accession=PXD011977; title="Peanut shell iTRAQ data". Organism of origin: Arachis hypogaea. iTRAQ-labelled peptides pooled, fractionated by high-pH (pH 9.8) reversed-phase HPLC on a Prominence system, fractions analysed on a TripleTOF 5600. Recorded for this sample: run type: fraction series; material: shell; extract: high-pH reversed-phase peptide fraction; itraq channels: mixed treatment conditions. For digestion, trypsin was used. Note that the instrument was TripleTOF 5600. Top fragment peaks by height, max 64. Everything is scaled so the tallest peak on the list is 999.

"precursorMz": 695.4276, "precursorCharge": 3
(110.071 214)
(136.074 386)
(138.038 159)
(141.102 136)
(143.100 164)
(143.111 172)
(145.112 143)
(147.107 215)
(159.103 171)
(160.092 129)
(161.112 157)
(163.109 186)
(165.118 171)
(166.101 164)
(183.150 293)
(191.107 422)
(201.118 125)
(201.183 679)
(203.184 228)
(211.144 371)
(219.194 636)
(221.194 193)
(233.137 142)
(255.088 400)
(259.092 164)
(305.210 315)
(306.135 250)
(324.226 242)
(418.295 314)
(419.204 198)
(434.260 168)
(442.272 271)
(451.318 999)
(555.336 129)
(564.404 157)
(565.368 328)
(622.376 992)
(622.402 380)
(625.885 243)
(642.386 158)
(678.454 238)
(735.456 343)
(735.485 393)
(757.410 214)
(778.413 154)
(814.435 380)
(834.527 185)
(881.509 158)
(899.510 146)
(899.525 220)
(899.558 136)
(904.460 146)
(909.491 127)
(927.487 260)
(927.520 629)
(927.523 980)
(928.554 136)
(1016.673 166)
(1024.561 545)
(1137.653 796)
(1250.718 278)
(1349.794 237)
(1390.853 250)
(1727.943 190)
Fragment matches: y1 at 451.318, y3 at 622.376, b8 at 1137.653, b6 at 927.520, b7 at 1024.561, b5 at 814.435, y4 at 735.456, y2 at 565.368, cleaved tag at 305.210, b9 at 1250.718, b1 at 442.272, b9++ at 625.885, int. IPL at 324.226, b10 at 1349.794, a6 at 899.525, H immonium at 110.071, b4 at 757.410, y5 at 834.527, b3 at 642.386
Best hit: (+304.21)-HSLN(+0.98)GIPLLVLGNK(+304.21)
Probability correct: 99%
Modifications: an iTRAQ 8-plex tag on the N-terminus, deamidation on N4 and an iTRAQ 8-plex tag on K14; Formula: C81[13C]14H162N24[15N]2O25; Calculated mass: 2083.2615 Da; Bond coverage: 12 of 13; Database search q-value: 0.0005